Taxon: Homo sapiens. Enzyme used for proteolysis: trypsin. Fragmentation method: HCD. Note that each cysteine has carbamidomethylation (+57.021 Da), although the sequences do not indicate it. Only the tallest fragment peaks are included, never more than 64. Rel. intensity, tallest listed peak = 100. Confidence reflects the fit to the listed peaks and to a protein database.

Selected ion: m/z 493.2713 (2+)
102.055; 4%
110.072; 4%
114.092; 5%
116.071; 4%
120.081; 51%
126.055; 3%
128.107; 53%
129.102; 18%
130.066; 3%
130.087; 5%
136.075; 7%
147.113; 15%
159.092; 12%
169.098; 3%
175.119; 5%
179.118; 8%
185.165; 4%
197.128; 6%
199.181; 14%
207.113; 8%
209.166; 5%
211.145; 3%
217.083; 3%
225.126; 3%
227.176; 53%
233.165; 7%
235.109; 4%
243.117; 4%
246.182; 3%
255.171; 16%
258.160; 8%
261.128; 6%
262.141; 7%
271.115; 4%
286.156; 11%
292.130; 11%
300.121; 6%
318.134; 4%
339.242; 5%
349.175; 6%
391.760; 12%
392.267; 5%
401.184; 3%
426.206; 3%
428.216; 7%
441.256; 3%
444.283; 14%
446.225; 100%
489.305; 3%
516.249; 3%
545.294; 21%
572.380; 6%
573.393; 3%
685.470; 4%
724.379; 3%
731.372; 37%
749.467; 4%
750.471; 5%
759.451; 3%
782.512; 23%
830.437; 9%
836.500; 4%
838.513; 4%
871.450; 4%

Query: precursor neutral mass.
Using (m/z − 1.00728) × 2, the mass is 984.528 Da.

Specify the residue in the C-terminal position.
Residue: lysine (K).

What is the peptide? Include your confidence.
[Acetyl]-LVWVPSDK, probability 0.99

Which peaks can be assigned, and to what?
128.107 [a1]; 129.102 [y1-H2O]; 130.087 [y1-NH3]; 147.113 [y1]; 159.092 [immonium W]; 197.128 [internal-VP]; 227.176 [a2]; 255.171 [b2]; 258.160 [internal-VW-CO]; 262.141 [y2]; 286.156 [internal-VW]; 300.121 [internal-PSD]; 349.175 [y3]; 428.216 [y4-H2O]; 441.256 [b3]; 446.225 [y4]; 545.294 [y5]; 731.372 [y6]; 830.437 [y7]

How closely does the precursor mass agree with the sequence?
Using the theoretical m/z of 493.2713, one obtains an error of 0.0 ppm.